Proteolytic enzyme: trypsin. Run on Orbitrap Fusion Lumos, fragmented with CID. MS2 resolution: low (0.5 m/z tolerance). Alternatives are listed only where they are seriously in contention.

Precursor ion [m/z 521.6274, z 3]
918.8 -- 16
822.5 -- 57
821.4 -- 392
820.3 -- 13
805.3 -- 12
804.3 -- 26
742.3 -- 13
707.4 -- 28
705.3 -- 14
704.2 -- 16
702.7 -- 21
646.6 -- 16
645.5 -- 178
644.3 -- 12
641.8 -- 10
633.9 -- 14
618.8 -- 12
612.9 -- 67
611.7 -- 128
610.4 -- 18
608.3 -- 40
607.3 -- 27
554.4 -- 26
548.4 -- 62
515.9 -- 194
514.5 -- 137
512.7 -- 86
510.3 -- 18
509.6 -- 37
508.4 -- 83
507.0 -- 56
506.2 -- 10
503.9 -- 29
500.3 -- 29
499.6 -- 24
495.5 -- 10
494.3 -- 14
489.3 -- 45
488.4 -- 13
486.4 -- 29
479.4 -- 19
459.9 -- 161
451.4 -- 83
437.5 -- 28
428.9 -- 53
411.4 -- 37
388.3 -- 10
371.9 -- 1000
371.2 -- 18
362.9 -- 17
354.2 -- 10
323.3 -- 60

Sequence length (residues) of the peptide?
It has 9 residues.

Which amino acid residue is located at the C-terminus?
K = lysine.

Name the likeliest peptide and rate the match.
[+304.2071]-ESGENPPPK[+304.2071], 0.99

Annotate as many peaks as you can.
y1 +K[+304.2071]: 451.4
y2 +P: 548.4
y3 +P: 645.5
y3(2+): 323.3
y4(2+) +P: 371.9
y5(2+) +N: 428.9
b4: 707.4
b5 +N: 821.4
b5(2+): 411.4
b6(2+) +P: 459.9
b7(2+) +P: 508.4
y7-H2O(2+): 512.7
p-H2O(3+): 515.9
y3 13C: 646.6
b5 13C: 822.5

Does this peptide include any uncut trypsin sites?
None.

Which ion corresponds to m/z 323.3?
The signal at m/z 323.3 is annotated y3(2+): the last 3 residues (PPK), charge 2+.